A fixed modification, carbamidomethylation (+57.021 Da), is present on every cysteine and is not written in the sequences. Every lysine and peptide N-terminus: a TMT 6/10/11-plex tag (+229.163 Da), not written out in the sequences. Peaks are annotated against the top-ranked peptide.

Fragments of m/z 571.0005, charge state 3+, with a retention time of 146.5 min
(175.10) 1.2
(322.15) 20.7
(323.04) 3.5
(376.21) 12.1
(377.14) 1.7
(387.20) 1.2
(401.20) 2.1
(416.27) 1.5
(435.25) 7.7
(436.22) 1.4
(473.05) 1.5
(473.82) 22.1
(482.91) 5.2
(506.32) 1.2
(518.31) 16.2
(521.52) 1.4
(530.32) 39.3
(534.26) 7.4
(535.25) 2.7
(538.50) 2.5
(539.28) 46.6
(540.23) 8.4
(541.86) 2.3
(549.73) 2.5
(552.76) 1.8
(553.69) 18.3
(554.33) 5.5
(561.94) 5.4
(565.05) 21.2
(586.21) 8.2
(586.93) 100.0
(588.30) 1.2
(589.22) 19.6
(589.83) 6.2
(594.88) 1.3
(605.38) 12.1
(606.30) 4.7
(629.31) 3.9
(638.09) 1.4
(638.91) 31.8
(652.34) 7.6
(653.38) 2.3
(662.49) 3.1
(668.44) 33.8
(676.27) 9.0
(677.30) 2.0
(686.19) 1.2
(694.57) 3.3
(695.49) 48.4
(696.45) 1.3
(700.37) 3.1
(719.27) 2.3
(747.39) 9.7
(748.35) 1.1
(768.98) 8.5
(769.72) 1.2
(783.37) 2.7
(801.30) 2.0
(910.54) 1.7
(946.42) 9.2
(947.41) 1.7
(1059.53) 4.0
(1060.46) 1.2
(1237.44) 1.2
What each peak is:
- y1, 376.21
- y2, 539.28
- y3, 652.34
- y7²⁺, 541.86
- b4, 629.31
- b7, 946.42
- b7²⁺, 473.82
- b8, 1059.53
- b8²⁺, 530.32
- b9²⁺, 586.93
- b10²⁺, 668.44
- y4-H2O, 747.39
- y8-H2O²⁺, 589.83
- parent-H2O³⁺, 565.05
- y1 iso1, 377.14
- y2 iso1, 540.23
- y3 iso1, 653.38
- y4-H2O iso1, 748.35
- b7 iso1, 947.41
- b8 iso1, 1060.46
Interpretation: SVVNMADLIYK 98%
Modified residues: only the fixed ones | Elemental formula: C72[13C]8H133N15[15N]2O21S | Calculated monoisotopic mass: 1709.9792 Da | Error: +0.3 ppm | Matched intensity: 54% | From protein: Disintegrin and metalloproteinase domain-containing protein 22 (ADAM22, Q9P0K1) | Taxon: Homo sapiens | Measured neutral mass: 1709.980 Da | Residues the ladder does not order: S1-N4, M5-D7

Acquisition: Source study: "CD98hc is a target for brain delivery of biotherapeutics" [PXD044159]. Sampled organism(s): Homo sapiens. Peptides were generated by digestion with trypsin. Setup: Orbitrap Fusion, CID. Fragment masses are of low resolution, good to about 0.5 m/z.